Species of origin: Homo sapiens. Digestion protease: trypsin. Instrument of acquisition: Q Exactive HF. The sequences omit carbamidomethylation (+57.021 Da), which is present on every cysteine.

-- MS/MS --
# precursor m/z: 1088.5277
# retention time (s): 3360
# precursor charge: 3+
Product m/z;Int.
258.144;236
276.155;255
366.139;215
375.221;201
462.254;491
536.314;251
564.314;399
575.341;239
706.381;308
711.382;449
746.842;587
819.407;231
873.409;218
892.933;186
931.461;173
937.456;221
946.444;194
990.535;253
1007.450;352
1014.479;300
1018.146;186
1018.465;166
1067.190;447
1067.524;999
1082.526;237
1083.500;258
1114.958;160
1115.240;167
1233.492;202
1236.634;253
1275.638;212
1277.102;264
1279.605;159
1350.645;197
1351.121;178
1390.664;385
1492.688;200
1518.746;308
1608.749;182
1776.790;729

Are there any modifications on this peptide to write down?
Yes. On the peptide: oxidation on M18.

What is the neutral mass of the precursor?
Neutral mass: 3262.561 Da; formula: (m/z − 1.00728) × 3.

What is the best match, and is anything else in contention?
1) VLVDHFGYTKDDKHEQDM[Oxidation]VNGIMLSVEK 99%

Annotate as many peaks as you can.
1067.524: p-CH4SO^3 M+1, 462.254: y4, 711.382: b6, 1067.190: p-CH4SO^3, 564.314: b5, 1390.664: b12, 1518.746: b13, 706.381: y6, 1014.479: b17^2, 1277.102: y22^2, 276.155: y2, 990.535: y9, 1236.634: y11, 575.341: y5, 1082.526: p-H2O^3, 258.144: y2-H2O, 819.407: b14-H2O^2, 937.456: y16^2, 873.409: y15^2, 1275.638: b11, 375.221: y3, 1350.645: y23^2, 892.933: b15^2, 1608.749: y14, 931.461: b8, 1279.605: b22^2

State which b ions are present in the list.
b5, b6, b8, b11, b12, b13, b15, b17 and b22.